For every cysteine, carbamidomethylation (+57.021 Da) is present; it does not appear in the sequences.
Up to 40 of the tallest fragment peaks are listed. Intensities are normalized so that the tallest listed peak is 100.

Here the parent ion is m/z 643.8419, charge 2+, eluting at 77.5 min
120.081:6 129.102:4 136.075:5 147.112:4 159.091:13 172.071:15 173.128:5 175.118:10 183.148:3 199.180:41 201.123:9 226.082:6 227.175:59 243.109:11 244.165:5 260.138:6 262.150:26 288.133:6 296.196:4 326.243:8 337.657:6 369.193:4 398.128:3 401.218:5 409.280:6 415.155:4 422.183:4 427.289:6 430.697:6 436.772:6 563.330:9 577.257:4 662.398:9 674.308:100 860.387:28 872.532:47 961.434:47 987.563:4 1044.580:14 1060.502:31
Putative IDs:
1. LLVTWPAEDSR (99%)
Molecular formula: C58H91N15O18; Explained intensity: 71%; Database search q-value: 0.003; Protein match: Uncharacterized protein (AXG93_496s1340, A0A176VPL2); Residues: 226-236; Measured neutral mass: 1285.669 Da; Order not fixed by the main ion series: A7-D9
Matched peaks: 159.091 = immonium W, 173.128 = int. VT-CO, 175.118 = y1+, 199.180 = a2+, 201.123 = int. VT, 227.175 = b2+, 260.138 = int. TW-CO, 262.150 = y2+, 288.133 = int. TW, 326.243 = b3+, 337.657 = y6++, 409.280 = b4-H2O+, 422.183 = y7-NH3++, 427.289 = b4+, 430.697 = y7++, 577.257 = y5+, 674.308 = y6+, 860.387 = y7+, 961.434 = y8+, 1060.502 = y9+

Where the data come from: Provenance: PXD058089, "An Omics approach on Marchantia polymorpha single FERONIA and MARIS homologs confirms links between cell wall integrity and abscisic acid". This sample is of Marchantia polymorpha origin. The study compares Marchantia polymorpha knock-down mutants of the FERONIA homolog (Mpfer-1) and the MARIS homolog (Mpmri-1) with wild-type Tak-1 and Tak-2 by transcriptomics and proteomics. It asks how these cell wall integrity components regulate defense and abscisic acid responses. Conditions of this sample: run type: fraction series; material: thallus with rhizoids; pooled conditions: Tak-1, Tak-2, Mpfer-1, Mpmri-1; extract: strong cation exchange fractionation; fraction: SCX fraction 7. Digestion was done with trypsin. Mass spectrometer: Q Exactive Plus. Fragmentation method: HCD.